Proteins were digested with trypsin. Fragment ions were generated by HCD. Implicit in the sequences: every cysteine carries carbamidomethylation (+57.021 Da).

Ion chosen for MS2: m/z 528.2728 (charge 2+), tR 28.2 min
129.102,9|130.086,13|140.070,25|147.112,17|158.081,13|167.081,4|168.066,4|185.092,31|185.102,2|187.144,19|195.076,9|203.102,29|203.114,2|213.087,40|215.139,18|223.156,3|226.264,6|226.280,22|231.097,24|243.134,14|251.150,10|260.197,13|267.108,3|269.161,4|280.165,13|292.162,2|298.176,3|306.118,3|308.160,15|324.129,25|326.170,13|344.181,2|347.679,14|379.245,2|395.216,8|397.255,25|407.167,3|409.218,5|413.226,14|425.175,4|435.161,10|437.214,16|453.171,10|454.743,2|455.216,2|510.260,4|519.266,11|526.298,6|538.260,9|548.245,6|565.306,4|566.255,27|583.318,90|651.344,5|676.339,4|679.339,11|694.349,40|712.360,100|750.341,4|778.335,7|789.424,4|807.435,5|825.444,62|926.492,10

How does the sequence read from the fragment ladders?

The precursor at m/z 528.2728 with charge 2+ has a neutral mass of 1054.531 Da.

y series, C-terminal end first, starting from the mass of water plus a proton (19.018):
y1 147.112: +128.094 = K
y2 260.197: +113.085 = L/I
y3 397.255: +137.058 = H
y4 526.298: +129.043 = E
y5 583.318: +57.020 = G
y6 712.360: +129.042 = E
y7 825.444: +113.084 = L/I
y8 926.492: +101.048 = T
From the final y ion to the full peptide (MH+): 129.05 = E

b series, N-terminal end first, starting from the mass of a proton (1.007):
b2 231.097: +230.090 = a gap that may be E + T, or M + V (this step gives no order)
b3 344.181: +113.084 = L/I

Matched peptide: ETLEGEHLK. Calculated mass: 1054.529 Da. The masses do not tell L from I, so that choice is not read from the ladders.

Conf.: 0.99
Fragment annotation: [(129.102, "y1-H2O"), (130.086, "y1-NH3"), (147.112, "y1"), (187.144, "internal-TL-CO"), (203.102, "a2"), (213.087, "b2-H2O"), (215.139, "internal-TL"), (223.156, "internal-HL-CO"), (231.097, "b2"), (243.134, "internal-LE"), (251.150, "internal-HL"), (260.197, "y2"), (267.108, "internal-EH"), (292.162, "y5++"), (306.118, "internal-GEH-H2O"), (324.129, "internal-GEH"), (326.170, "b3-H2O"), (344.181, "b3"), (347.679, "y6-H2O++"), (379.245, "y3-H2O"), (397.255, "y3"), (413.226, "y7++"), (437.214, "internal-GEHL"), (453.171, "internal-EGEH"), (454.743, "y8-H2O++"), (455.216, "b8++"), (519.266, "precursor-H2O++"), (526.298, "y4"), (565.306, "y5-H2O"), (583.318, "y5"), (694.349, "y6-H2O"), (712.360, "y6"), (778.335, "b7-H2O"), (807.435, "y7-H2O"), (825.444, "y7"), (926.492, "y8")]